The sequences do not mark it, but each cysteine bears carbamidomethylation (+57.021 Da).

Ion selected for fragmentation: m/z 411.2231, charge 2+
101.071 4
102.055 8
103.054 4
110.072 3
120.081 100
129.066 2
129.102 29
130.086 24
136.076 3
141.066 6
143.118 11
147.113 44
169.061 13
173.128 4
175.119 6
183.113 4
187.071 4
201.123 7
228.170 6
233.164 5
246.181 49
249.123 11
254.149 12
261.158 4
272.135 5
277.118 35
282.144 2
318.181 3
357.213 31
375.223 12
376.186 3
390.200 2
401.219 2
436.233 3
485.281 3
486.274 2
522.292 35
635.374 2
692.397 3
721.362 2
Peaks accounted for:
102.06: a1
120.08: imm F
129.10: y1-H2O
130.09: y1-NH3
147.11: y1
169.06: b2-H2O
187.07: b2
228.17: y2-H2O
233.16: internal IF-CO
246.18: y2
249.12: internal FE-CO
261.16: internal IF
277.12: internal FE
282.14: b3-H2O
318.18: internal GIF
357.21: y3-H2O
375.22: y3
376.19: internal FEV
390.20: internal IFE
522.29: y4
635.37: y5
692.40: y6
Assignment: EGIFEVK [very strong, 99%]
Formula: C38H60N8O12 | Bond coverage: 6 of 6 | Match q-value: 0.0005 | Precursor neutral mass: 820.432 Da | Peptide ends: one end was not made by the enzyme | Order taken from the database: none

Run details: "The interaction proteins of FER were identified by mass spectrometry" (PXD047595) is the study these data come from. Origin (species): Arabidopsis thaliana. Recorded for this sample: genotype: FER-GFP transgenic; treatment: FER-GFP pull-down. The proteins had been digested by trypsin. Data were collected with HCD fragmentation on Q Exactive Plus.